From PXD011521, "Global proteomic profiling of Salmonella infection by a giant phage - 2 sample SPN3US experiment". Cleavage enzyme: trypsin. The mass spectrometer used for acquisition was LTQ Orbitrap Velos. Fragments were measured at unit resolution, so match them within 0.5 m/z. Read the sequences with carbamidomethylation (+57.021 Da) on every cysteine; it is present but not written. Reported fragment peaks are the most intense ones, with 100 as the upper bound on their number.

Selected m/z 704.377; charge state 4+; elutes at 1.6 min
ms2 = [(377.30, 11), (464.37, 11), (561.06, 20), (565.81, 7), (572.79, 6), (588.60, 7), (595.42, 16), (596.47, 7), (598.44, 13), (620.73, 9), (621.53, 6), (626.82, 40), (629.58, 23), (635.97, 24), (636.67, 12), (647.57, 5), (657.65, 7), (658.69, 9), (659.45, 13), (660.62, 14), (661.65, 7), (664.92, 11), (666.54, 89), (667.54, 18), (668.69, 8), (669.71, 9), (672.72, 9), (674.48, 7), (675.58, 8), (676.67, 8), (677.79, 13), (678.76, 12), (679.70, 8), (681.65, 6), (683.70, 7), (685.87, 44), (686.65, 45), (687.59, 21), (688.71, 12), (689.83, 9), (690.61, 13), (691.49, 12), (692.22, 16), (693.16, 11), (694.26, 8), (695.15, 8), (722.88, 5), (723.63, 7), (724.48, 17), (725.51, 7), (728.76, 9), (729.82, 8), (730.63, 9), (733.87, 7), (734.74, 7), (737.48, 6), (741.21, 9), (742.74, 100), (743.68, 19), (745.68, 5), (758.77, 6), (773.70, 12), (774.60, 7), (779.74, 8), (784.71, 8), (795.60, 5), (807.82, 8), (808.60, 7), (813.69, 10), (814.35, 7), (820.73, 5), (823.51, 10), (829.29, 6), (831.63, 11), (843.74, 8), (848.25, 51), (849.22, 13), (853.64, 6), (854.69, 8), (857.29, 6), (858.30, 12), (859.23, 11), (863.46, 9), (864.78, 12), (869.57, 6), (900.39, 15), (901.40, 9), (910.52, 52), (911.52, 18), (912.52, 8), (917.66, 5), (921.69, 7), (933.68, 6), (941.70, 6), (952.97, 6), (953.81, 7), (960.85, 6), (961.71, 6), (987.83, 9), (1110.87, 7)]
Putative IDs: {"VQQLIHPGAEALLLPNPISVEMSAMR": 0.99}
Mods: none | Formula: C124H208N34O36S2 | Share of listed intensity explained: 37% | Bond coverage: 10 of 25 | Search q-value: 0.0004 | Observed mass: 2813.479 Da | Residues whose order the peaks leave open: V1-L12, P15-N16, P17-I18, A24-R26
Identified fragments:
  377.30 y3
  464.37 y4
  595.42 y5
  724.48 y6
  823.51 y7
  910.52 y8
  561.06 y10++
  666.54 y12++
  779.74 y14++
  629.58 b12++
  685.87 b13++
  742.74 b14++
  848.25 b16++
  1110.87 b21++
  596.47 y5 M+1
  725.51 y6 M+1
  911.52 y8 M+1